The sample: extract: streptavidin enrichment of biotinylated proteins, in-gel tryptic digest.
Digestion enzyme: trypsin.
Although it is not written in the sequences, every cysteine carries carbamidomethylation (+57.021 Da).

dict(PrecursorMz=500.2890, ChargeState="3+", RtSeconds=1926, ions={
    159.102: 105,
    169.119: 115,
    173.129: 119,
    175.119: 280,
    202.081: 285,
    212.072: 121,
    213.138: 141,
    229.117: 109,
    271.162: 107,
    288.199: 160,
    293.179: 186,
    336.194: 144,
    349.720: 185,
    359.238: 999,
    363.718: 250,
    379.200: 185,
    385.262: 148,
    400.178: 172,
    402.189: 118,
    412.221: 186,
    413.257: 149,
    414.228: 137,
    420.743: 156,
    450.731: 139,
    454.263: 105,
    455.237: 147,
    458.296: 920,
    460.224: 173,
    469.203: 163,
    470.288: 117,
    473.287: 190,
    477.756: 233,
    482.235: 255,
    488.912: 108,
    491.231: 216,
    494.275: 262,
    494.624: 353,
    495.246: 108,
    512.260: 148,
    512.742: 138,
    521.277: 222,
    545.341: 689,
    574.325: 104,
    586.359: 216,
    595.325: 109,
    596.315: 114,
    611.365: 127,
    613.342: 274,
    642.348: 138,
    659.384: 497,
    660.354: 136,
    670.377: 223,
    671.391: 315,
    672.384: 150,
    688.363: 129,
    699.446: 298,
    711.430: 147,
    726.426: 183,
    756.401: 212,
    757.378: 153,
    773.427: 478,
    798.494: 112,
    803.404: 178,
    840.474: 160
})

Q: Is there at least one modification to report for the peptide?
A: No.

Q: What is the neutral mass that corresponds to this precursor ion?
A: By the relation M = (m/z − 1.00728) × 3, M is 1497.845 Da.

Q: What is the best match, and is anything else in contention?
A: KFHSLLNNSVALR
Posterior probability: 0.99
Not ruled out: -

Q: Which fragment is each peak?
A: y1 = 175.119, internal-NS = 202.081, y2 = 288.199, y3 = 359.238, b6²⁺ = 363.718, b7-NH3²⁺ = 412.221, b7²⁺ = 420.743, b8²⁺ = 477.756, b9²⁺ = 521.277, y5 = 545.341, b5-H2O = 595.325, b5-NH3 = 596.315, b5 = 613.342, y6-NH3 = 642.348, y6 = 659.384, b6 = 726.426, y7-NH3 = 756.401, y7 = 773.427, b7 = 840.474